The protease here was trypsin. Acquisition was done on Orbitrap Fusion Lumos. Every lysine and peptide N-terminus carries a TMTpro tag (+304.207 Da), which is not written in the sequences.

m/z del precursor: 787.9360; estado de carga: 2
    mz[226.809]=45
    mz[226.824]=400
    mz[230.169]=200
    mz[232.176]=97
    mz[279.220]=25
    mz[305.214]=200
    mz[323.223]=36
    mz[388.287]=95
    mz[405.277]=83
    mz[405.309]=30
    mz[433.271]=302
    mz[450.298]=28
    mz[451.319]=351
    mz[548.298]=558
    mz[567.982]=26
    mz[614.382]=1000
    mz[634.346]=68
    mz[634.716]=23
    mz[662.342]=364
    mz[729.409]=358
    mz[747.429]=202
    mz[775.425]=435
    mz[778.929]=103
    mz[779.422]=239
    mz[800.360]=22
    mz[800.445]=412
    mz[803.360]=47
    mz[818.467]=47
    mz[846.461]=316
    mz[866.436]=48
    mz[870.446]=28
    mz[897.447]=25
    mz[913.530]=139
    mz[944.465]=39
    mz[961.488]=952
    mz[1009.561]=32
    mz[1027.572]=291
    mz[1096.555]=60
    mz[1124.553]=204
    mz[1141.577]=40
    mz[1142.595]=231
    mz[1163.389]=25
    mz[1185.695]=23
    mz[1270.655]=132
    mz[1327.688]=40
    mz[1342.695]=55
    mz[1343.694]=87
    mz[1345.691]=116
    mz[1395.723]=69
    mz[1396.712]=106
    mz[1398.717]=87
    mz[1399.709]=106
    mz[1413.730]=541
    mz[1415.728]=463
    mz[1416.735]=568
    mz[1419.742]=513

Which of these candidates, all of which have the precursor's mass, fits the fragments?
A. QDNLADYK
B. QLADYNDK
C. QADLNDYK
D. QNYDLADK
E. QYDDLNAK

A fits best. b and y ion matches: 14 for A, 4 for B, 8 for C, 4 for D and 4 for E.

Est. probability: 99%
Identified fragments:
mz,ion
305.214,whole tag
405.277,a1+
433.271,b1+
451.319,y1+
548.298,b2+
614.382,y2+
634.346,a3+
662.342,b3+
729.409,y3+
747.429,a4+
775.425,b4+
778.929,p-H2O++
779.422,p-NH3++
800.445,y4+
818.467,a5+
846.461,b5+
913.530,y5+
944.465,b6-NH3+
961.488,b6+
1009.561,y6-H2O+
1027.572,y6+
1096.555,a7+
1124.553,b7+
1142.595,y7+